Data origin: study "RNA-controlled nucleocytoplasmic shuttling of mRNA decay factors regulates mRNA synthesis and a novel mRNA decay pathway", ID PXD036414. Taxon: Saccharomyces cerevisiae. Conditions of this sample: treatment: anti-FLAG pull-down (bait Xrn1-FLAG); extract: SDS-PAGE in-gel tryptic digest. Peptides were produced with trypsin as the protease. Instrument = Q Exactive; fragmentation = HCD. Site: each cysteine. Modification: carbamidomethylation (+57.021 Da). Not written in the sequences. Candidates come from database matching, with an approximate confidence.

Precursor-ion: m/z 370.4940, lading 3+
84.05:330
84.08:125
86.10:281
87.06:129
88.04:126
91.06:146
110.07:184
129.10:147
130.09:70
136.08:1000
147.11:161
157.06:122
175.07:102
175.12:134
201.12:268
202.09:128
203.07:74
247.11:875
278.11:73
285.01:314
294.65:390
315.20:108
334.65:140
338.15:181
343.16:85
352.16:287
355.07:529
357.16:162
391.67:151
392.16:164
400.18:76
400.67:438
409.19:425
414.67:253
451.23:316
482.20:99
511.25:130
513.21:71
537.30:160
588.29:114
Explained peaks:
136.08: Imm-Y
400.67: y6-NH3 2+
409.19: y6 2+
294.65: y4 2+
84.05: Imm-E-H2O
451.23: y3
352.16: y5 2+
86.10: Imm-L/I
110.07: Imm-H
338.15: y2
175.12: y1
87.06: Imm-N
88.04: Imm-D
588.29: y4
482.20: y7-NH3 2+
343.16: y5-H2O 2+
400.18: y6-H2O 2+
278.11: internal YN
Candidates:
  EYNDHIM(diox)R [fairly high, 90%]
Modified residues: dioxidation on M7 | Calculated mass: 1108.4608 Da | Precursor mass error: -0.5 ppm | Matched intensity: 51% | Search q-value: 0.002 | From protein: Deadenylation-dependent mRNA-decapping factor PAT1 (PAT1, P25644) | Species: Saccharomyces cerevisiae | Precursor neutral mass: 1108.460 Da | Order not shown by the fragments: E1-Y2